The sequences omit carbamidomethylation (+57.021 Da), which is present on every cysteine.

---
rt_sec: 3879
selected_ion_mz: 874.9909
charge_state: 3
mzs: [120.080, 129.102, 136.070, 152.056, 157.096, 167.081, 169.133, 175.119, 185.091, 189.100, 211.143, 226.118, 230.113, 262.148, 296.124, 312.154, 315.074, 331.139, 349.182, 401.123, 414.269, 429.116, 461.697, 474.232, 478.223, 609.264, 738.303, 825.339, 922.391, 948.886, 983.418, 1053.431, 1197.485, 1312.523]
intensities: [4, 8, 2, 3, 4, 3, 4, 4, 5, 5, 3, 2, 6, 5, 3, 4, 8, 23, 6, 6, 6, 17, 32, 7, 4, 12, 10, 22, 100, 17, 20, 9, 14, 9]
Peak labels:
175.12 → y1 +R
262.15 → y2 +S
349.18 → y3 +S
478.22 → y4 +E
609.26 → y5 +M
738.30 → y6 +E
825.34 → y7 +S
922.39 → y8 +P
461.70 → y8²⁺
1053.43 → y9 +M
1197.49 → y11 +GS
315.07 → b2 +S[+79.9663]F
429.12 → b3 +N
983.42 → y18-H3PO4²⁺
331.14 → b3-H3PO4
401.12 → a3
157.10 → internal PS-CO
167.08 → internal PS-H2O
185.09 → internal PS
120.08 → imm F
Match: S[+79.9663]FNMPS[+79.9663]LDKMDGSMPSEMESSR [almost certain, 98%]
Modified residues: phosphorylation on S1 and phosphorylation on S6; Elemental formula: C99H161N27O44P2S4; Error: -1.5 ppm; Explained intensity: 80%; Cleavages seen: 12 of 21; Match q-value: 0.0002; Order not fixed by the main ion series: S1-F2, M4-D11, G12-S13

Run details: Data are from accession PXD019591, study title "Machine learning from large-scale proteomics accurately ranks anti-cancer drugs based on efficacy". Source species: Homo sapiens. The sample: material: cancer cell line. Protease for the digest: trypsin. Note that the instrument was Q Exactive Plus.